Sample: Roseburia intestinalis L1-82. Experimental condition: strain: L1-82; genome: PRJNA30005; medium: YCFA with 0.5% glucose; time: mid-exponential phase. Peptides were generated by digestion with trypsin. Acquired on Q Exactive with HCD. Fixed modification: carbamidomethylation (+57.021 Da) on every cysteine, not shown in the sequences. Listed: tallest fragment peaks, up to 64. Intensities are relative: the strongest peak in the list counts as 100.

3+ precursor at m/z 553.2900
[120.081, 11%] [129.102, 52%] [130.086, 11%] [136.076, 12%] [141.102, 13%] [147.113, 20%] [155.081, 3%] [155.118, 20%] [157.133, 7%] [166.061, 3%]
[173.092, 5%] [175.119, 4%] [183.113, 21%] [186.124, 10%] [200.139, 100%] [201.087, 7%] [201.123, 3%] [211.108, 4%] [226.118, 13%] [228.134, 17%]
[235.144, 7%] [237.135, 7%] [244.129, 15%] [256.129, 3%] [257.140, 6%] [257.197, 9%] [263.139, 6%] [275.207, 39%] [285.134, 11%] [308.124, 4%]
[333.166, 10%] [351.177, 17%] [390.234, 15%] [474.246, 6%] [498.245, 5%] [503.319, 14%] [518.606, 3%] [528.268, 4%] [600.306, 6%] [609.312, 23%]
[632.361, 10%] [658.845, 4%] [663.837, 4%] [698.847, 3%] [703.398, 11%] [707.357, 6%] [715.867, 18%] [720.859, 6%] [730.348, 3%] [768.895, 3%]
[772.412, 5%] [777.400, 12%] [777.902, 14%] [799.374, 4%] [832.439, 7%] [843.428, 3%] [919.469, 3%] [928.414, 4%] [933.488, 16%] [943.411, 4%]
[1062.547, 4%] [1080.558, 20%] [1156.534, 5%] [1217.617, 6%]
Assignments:
- 147.113: y1 +K
- 275.207: y2 +K
- 390.234: y3 +D
- 503.319: y4 +I
- 632.361: y5 +E
- 703.398: y6 +A
- 832.439: y7 +E
- 933.488: y8 +T
- 1080.558: y9 +F
- 1217.617: y10 +H
- 609.312: y10^2
- 658.845: y11^2 +V
- 715.867: y12^2 +N
- 772.412: y13^2 +I
- 228.134: b2 +NI
- 129.102: y1-18
- 130.086: y1-17
- 257.197: y2-18
- 1062.547: y9-18
- 600.306: y10-18^2
- 211.108: b2-17
- 707.357: b6-18
- 200.139: a2
- 173.092: internal EA-28
- 201.087: internal EA
- 237.135: internal VH
- 244.129: internal DK
- 257.140: internal HF-28
- 285.134: internal HF
- 351.177: internal NVH
- 498.245: internal NVHF
- 120.081: F immonium
What it could be: {"NINVHFTEAEIDKK": 0.99}
Molecular formula: C73H116N20O24
Calculated monoisotopic mass: 1656.8471 Da
Error: +0.6 ppm
Share of listed intensity explained: 69%
Backbone bonds with an ion: 13 of 13
Species: Roseburia intestinalis
Neutral mass: 1656.848 Da